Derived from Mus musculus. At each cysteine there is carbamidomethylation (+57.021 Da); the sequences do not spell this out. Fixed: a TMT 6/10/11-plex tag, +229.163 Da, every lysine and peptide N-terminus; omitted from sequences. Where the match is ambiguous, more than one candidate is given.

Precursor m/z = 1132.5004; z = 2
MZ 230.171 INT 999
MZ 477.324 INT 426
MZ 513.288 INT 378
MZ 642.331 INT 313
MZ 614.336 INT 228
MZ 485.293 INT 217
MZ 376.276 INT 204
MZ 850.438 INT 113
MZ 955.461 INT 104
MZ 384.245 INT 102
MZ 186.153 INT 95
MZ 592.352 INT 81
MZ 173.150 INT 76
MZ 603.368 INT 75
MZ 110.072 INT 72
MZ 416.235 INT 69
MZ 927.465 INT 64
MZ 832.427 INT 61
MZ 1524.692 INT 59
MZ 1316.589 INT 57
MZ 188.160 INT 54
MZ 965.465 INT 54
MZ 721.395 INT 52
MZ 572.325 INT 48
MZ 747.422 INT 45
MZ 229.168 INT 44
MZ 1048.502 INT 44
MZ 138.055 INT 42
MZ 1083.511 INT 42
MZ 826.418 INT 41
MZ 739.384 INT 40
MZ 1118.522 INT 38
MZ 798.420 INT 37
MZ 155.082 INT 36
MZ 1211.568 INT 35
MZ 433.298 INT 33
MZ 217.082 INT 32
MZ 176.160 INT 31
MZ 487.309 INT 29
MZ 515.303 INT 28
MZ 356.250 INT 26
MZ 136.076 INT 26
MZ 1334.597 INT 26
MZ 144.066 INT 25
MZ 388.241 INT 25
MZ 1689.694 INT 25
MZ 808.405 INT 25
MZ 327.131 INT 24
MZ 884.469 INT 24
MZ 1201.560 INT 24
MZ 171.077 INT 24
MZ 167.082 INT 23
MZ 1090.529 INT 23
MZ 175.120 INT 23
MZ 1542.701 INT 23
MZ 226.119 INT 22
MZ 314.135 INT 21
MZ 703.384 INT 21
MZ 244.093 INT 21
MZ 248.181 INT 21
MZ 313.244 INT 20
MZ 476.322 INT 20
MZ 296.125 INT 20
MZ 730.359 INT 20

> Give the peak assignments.
376.28  y1
477.32  y2
592.35  y3
721.40  y4
850.44  y5
965.47  y6
384.25  b2
513.29  b3
642.33  b4
739.38  b5
826.42  b6
955.46  b7
1118.52  b8
703.38  y4-H2O
832.43  y5-H2O
1048.50  y7-H3PO4
1211.57  y8-H3PO4
1524.69  y11-H3PO4
808.41  b6-H2O
1201.56  b9-H3PO4
1316.59  b10-H3PO4
1689.69  b13-H3PO4
356.25  a2
485.29  a3
614.34  a4
798.42  a6
927.47  a7
1090.53  a8
1083.51  precursor-H3PO4 2+
217.08  internal SE
296.13  internal EPS-H2O
314.14  internal EPS
136.08  Imm-Y
230.17  intact tag

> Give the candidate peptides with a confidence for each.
{"PGEEPSEYT[Phospho]DEEDTK": "near certain, 99%"}

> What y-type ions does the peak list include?
y1, y2, y3, y4, y5 and y6.

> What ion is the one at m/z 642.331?
Peak at m/z 642.331, assigned b4: the first 4 residues (PGEE), charge 1+.